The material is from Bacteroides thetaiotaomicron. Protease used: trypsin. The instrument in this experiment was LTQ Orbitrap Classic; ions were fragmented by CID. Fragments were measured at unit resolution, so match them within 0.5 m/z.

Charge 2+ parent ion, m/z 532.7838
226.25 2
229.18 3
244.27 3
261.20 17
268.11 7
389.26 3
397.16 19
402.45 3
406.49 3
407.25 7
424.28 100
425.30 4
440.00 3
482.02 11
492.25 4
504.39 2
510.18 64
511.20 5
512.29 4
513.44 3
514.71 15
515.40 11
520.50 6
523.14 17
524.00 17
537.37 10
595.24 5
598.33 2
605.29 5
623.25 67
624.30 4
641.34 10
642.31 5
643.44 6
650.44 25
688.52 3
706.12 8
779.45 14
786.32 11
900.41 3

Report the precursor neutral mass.
Multiplying (m/z − 1.00728) by 2 gives a neutral mass of 1063.553 Da.

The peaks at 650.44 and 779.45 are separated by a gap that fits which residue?
It works out to 129.01, which fits glutamate (E) (residue mass 129.04).

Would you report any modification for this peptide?
No modifications to list.

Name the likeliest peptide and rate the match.
EGVELIYNK
Assignment confidence: 0.99

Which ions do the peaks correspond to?
261.20 = y2, 268.11 = b3-H2O, 397.16 = b4-H2O, 407.25 = y3-NH3, 424.28 = y3, 425.30 = y3 iso1, 524.00 = precursor-H2O²⁺, 537.37 = y4, 641.34 = b6, 642.31 = b6 iso1, 650.44 = y5, 779.45 = y6, 786.32 = b7-H2O, 900.41 = b8-H2O

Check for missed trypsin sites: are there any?
None were missed.

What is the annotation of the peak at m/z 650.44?
For m/z 650.44, the assignment is y5: the last 5 residues (LIYNK), charge 1+.

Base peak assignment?
What appears at m/z 424.28 is y3, namely the last 3 residues (YNK), charge 1+.